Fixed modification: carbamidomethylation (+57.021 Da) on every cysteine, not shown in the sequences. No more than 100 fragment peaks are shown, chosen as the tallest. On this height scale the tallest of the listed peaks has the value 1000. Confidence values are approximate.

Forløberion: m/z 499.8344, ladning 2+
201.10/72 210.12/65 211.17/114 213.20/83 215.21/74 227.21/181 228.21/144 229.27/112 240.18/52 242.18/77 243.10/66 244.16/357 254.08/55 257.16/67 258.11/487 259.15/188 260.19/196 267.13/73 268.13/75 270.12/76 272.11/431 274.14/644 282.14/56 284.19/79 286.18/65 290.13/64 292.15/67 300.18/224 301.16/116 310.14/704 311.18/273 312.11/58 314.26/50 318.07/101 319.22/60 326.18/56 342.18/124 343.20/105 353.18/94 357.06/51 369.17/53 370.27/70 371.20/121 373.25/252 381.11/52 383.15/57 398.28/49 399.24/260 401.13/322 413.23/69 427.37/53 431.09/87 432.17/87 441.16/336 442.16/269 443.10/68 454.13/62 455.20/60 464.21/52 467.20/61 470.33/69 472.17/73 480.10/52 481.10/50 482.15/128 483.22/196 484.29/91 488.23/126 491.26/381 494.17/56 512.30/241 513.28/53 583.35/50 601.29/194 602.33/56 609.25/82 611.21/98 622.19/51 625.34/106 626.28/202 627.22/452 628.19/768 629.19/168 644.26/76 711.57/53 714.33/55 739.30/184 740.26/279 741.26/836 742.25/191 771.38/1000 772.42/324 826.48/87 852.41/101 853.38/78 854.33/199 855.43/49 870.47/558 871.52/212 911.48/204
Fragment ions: 260.19 [y2 +LK]; 373.25 [y3 +L]; 488.23 [y4 +D]; 601.29 [y5 +L]; 714.33 [y6 +I]; 771.38 [y7 +G]; 870.47 [y8 +V]; 398.28 [b4]; 626.28 [b6 +LD]; 739.30 [b7 +L]; 852.41 [b8 +L]; 242.18 [y2-H2O]; 583.35 [y5-H2O]; 210.12 [b2-H2O]; 211.17 [b2-NH3]; 267.13 [b3-H2O]; 268.13 [b3-NH3]; 381.11 [b4-NH3]; 494.17 [b5-NH3]; 609.25 [b6-NH3]; 257.16 [a3]; 602.33 [y5 13C]; 772.42 [y7 13C]; 871.52 [y8 13C]
Candidates, best first:
1. KVGILDLLK, very strong, 99%
PTMs: none | Chemical formula: C47H87N11O12 | Explained intensity: 25% | Cleavages seen: 8 of 8 | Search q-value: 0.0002 | Protein match: Uncharacterized protein YrhD (yrhD, O05396) | Protein positions: 124-132 | Species: Bacillus subtilis | Measured neutral mass: 997.654 Da

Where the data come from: This one is from Bacillus subtilis subsp. subtilis NCIB 3610 = ATCC 6051 = DSM 10. Conditions of this sample: strain: NCIB 3610; material: pellicle biofilm cells; time: 28 h. Protease: trypsin. Fragmented using HCD. MS2 resolution: low (0.5 m/z tolerance).